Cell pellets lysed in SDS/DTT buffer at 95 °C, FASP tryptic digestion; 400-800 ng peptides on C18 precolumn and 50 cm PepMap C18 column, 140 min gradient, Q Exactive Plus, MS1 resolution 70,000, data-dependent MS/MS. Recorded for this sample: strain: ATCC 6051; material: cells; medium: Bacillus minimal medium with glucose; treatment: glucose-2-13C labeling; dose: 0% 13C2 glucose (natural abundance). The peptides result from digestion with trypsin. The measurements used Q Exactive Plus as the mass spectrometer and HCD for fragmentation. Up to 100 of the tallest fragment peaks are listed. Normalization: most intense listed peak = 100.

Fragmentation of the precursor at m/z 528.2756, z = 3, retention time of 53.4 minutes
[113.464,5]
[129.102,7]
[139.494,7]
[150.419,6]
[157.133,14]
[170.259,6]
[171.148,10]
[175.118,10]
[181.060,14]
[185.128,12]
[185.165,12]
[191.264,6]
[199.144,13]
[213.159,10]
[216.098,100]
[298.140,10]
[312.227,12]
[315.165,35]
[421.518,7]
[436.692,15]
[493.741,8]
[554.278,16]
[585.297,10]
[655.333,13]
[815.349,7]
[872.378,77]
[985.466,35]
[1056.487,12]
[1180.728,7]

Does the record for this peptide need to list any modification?
Yes. On the peptide: carbamidomethylation on C9.

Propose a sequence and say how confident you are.
SQVVIAIGC[Carbamidomethyl]TGGQHR - 99%

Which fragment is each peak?
b2 (216.098) | y8 (872.378) | y9 (985.466) | b3 (315.165) | y5 (554.278) | y8++ (436.692) | int IA-CO (157.133) | y6 (655.333) | int VV (199.144) | int VI-CO (185.165) | y10 (1056.487) | int IA (185.128) | int VVI (312.227) | y1 (175.118) | int VI (213.159) | b3-NH3 (298.140) | y11++ (585.297) | int VV-CO (171.148) | y7 (815.349)

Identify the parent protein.
Nucleotide-binding protein YvcJ (yvcJ, O06973, Bacillus subtilis), residues 250 to 264.

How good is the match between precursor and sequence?
+0.3 ppm, based on a calculated m/z of 528.2755.

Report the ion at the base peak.
What appears at m/z 216.098 is b2, namely the first 2 residues (SQ), charge 1+.